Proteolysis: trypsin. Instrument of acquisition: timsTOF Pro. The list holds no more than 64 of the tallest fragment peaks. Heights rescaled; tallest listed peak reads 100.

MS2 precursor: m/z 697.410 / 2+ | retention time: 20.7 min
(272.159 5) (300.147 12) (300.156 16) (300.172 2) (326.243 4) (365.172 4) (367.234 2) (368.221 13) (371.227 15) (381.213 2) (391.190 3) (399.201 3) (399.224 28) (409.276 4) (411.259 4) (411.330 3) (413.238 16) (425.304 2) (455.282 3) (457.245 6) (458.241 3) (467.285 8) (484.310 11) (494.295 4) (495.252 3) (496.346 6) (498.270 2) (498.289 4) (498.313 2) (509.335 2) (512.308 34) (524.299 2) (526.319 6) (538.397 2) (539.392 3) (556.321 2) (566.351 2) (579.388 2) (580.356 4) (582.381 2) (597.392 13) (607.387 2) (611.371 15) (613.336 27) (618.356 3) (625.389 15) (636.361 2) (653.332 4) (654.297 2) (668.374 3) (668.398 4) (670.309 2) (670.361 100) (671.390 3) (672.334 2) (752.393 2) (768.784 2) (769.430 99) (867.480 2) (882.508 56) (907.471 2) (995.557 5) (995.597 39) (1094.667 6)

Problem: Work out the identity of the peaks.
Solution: [(457.245, "y4"), (556.321, "y5 +V"), (613.336, "y6 +G"), (670.361, "y7 +G"), (769.430, "y8 +V"), (882.508, "y9 +L"), (995.597, "y10 +L"), (498.313, "y10²⁺"), (1094.667, "y11 +V"), (300.156, "b3 +GEI"), (399.224, "b4 +V"), (512.308, "b5 +L"), (625.389, "b6 +L"), (653.332, "y7-NH3"), (752.393, "y8-NH3"), (381.213, "b4-H2O"), (494.295, "b5-H2O"), (607.387, "b6-H2O"), (272.159, "a3"), (371.227, "a4"), (484.310, "a5"), (597.392, "a6"), (326.243, "internal IVL")]

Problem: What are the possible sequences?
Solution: {"GEIVLLVGGVNAPR": 0.99}

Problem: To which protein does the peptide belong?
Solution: Ribosomal RNA small subunit methyltransferase I (rsmI, B2UPG8), residues 217 to 230.

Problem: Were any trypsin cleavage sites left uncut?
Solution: No site was missed.

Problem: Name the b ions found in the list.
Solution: b3, b4, b5 and b6.

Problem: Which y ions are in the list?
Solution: y4, y5, y6, y7, y8, y9, y10 and y11.